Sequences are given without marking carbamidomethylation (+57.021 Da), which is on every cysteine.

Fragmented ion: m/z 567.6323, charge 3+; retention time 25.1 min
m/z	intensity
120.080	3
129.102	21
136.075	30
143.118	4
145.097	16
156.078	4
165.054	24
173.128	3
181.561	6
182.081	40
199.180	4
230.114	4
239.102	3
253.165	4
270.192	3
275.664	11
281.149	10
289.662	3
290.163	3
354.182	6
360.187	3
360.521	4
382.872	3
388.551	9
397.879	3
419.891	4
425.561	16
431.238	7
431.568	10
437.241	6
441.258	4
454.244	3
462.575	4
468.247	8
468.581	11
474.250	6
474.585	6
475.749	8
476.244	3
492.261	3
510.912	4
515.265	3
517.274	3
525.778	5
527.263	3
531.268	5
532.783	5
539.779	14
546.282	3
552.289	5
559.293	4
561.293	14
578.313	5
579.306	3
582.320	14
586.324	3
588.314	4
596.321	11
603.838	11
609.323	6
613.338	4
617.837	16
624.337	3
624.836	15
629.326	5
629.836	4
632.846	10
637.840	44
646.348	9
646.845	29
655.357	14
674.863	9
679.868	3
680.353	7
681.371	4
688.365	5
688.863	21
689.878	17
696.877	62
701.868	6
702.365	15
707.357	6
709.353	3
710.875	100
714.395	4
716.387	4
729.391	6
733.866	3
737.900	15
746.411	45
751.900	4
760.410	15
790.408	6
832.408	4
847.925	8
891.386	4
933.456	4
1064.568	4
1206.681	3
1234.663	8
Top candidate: LRGNHESRQITQVY [0.60]; or IRGNHESRQITQVY [0.35]
Identified fragments (first sequence): 136.08 -> immonium Y, 182.08 -> y1, 253.17 -> b2-NH3, 270.19 -> b2, 281.15 -> y2, 289.66 -> b5++, 354.18 -> b6++, 441.26 -> b4, 475.75 -> b8++, 531.27 -> b9-NH3++, 539.78 -> b9++, 561.29 -> b5-NH3, 578.31 -> b5, 596.32 -> b10++, 637.84 -> b11-H2O++, 646.85 -> b11++, 701.87 -> b12-H2O++, 702.37 -> b12-NH3++, 707.36 -> b6, 710.88 -> b12++, 751.90 -> b13-NH3++, 760.41 -> b13++, 933.46 -> b8-NH3

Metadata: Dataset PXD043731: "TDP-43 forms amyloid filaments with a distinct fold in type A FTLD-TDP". The specimen is from Homo sapiens. The digest was prepared with chymotrypsin. The fragmentation method was HCD, and the measurements were made on Orbitrap Eclipse.